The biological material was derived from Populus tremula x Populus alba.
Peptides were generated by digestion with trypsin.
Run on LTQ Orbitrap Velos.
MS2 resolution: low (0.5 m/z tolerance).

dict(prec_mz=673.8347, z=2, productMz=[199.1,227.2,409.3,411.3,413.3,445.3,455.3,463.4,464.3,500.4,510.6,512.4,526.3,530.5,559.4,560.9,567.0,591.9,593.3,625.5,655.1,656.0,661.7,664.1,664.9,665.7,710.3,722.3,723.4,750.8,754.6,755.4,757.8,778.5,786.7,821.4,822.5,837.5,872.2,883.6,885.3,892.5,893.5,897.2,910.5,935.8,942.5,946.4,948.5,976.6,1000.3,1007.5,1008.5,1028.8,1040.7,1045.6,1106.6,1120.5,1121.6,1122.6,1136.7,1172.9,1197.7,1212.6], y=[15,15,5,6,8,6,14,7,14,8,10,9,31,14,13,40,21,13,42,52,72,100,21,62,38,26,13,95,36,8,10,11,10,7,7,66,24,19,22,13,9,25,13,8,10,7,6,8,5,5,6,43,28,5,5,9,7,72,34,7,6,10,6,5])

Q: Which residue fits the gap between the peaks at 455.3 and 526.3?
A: Between the peaks lies a gap of 71.0, matching alanine (A), for which the residue mass is 71.0.

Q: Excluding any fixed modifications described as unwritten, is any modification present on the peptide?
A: Yes, report carbamidomethylation on C9.

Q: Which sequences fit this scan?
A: IILDAVEEC(cam)ER
Certainty: secure, 99%

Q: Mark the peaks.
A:
- 199.1: a2
- 227.2: b2
- 411.3: y6++
- 455.3: b4
- 464.3: y3
- 526.3: b5
- 560.9: y9++
- 593.3: y4
- 625.5: b6
- 722.3: y5
- 723.4: y5 13C
- 754.6: b7
- 821.4: y6
- 822.5: y6 13C
- 883.6: b8
- 892.5: y7
- 893.5: y7 13C
- 1007.5: y8
- 1008.5: y8 13C
- 1120.5: y9
- 1121.6: y9 13C